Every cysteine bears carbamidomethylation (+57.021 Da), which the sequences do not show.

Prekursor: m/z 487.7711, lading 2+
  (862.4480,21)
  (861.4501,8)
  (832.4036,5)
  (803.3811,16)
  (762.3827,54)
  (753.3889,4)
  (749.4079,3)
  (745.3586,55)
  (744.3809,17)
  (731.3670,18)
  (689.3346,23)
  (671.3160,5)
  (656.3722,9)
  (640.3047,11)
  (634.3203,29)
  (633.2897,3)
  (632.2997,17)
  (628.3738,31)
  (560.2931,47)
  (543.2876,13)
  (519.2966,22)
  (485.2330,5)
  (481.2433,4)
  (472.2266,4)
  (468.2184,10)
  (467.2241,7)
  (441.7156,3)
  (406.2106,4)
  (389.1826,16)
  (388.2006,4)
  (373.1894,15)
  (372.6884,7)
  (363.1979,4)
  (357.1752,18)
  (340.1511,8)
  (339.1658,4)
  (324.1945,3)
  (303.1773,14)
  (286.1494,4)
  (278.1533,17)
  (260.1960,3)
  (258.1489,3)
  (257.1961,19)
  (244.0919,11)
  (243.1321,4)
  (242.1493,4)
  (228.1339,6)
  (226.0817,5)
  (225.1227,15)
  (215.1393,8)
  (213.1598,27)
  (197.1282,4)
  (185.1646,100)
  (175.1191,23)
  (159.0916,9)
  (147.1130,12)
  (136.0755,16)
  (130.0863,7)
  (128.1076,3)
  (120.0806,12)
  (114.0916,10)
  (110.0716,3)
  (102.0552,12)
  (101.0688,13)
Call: LVQDLQMK [99%]
Elemental formula: C42H75N11O13S
Calculated monoisotopic mass: 973.5267 Da
Bond coverage: 7 of 7
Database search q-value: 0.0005
Order not fixed by the main ion series: none
Matched peaks:
  (862.4480,21) = ?
  (861.4501,8) = y7
  (832.4036,5) = ?
  (803.3811,16) = ?
  (762.3827,54) = y6
  (753.3889,4) = ?
  (749.4079,3) = ?
  (745.3586,55) = y6-NH3
  (744.3809,17) = ?
  (731.3670,18) = ?
  (689.3346,23) = ?
  (671.3160,5) = ?
  (656.3722,9) = ?
  (640.3047,11) = ?
  (634.3203,29) = y5
  (633.2897,3) = ?
  (632.2997,17) = ?
  (628.3738,31) = ?
  (560.2931,47) = ?
  (543.2876,13) = ?
  (519.2966,22) = y4
  (485.2330,5) = internal-QDLQ
  (481.2433,4) = ?
  (472.2266,4) = ?
  (468.2184,10) = ?
  (467.2241,7) = ?
  (441.7156,3) = ?
  (406.2106,4) = y3
  (389.1826,16) = y3-NH3
  (388.2006,4) = y3-H2O
  (373.1894,15) = internal-LQM
  (372.6884,7) = y6-H2O++
  (363.1979,4) = ?
  (357.1752,18) = internal-QDL
  (340.1511,8) = ?
  (339.1658,4) = ?
  (324.1945,3) = b3-NH3
  (303.1773,14) = ?
  (286.1494,4) = ?
  (278.1533,17) = y2
  (260.1960,3) = ?
  (258.1489,3) = ?
  (257.1961,19) = ?
  (244.0919,11) = internal-QD
  (243.1321,4) = ?
  (242.1493,4) = internal-LQ
  (228.1339,6) = internal-VQ
  (226.0817,5) = ?
  (225.1227,15) = ?
  (215.1393,8) = ?
  (213.1598,27) = b2
  (197.1282,4) = ?
  (185.1646,100) = a2
  (175.1191,23) = ?
  (159.0916,9) = ?
  (147.1130,12) = y1
  (136.0755,16) = ?
  (130.0863,7) = y1-NH3
  (128.1076,3) = ?
  (120.0806,12) = ?
  (114.0916,10) = ?
  (110.0716,3) = ?
  (102.0552,12) = ?
  (101.0688,13) = ?

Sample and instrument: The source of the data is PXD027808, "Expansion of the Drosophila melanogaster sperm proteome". The sample under study is from Drosophila melanogaster. Proteomic analysis of sperm isolated from seminal vesicles of Drosophila melanogaster males to expand the sperm proteome. Sperm came from 7-day-old virgin and mated males, about 300 males pooled per replicate, with two biological replicates per condition planned. Sample conditions: strain: w1118; material: sperm from seminal vesicles; time: 7 days old; medium: cornmeal medium. The digest was prepared with trypsin. Instrument = Q Exactive.